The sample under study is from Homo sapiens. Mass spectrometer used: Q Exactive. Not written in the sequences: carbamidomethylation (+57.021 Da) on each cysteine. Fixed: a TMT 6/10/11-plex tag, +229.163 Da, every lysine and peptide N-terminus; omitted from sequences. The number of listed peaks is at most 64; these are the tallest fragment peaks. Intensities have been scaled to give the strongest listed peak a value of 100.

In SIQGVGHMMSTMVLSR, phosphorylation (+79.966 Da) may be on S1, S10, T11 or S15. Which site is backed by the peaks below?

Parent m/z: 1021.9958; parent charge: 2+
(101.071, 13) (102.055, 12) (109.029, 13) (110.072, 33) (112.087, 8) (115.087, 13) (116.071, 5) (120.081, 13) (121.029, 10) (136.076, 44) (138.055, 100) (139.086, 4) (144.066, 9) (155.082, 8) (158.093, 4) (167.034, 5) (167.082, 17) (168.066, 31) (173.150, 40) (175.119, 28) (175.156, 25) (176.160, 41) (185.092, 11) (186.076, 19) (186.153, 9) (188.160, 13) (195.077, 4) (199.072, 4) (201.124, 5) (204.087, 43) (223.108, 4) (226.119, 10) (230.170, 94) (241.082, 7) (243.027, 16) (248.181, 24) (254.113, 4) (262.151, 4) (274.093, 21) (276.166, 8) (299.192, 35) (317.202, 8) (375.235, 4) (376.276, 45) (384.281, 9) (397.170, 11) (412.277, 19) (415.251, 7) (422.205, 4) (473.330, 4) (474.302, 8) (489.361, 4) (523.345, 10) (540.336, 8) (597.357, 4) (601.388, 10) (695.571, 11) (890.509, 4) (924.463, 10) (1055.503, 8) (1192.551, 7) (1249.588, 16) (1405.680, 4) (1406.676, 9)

Assigned site S1: S[Phospho]IQGVGHMMSTMVLSR. Ion(s) b1 at 397.170, y8 at 924.463 and y11 at 1249.588: match for S1, no match for S10. S1 fits b1 at 397.170, y8 at 924.463 and y11 at 1249.588; the alternative, T11, fails to. Ion evidence (b1 at 397.170, y8 at 924.463 and y11 at 1249.588) fits S1, not S15.

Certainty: 99%
Marked peaks:
  101.071 Imm-Q
  110.072 Imm-H
  112.087 Imm-R-NH3
  158.093 y1-NH3
  175.119 y1
  230.170 intact tag
  262.151 y2
  375.235 y3
  397.170 b1
  412.277 b2-H3PO4
  474.302 y4
  540.336 b3-H3PO4
  597.357 b4-H3PO4
  890.509 b7-H3PO4
  924.463 y8
  1055.503 y9
  1192.551 y10
  1249.588 y11
  1405.680 y13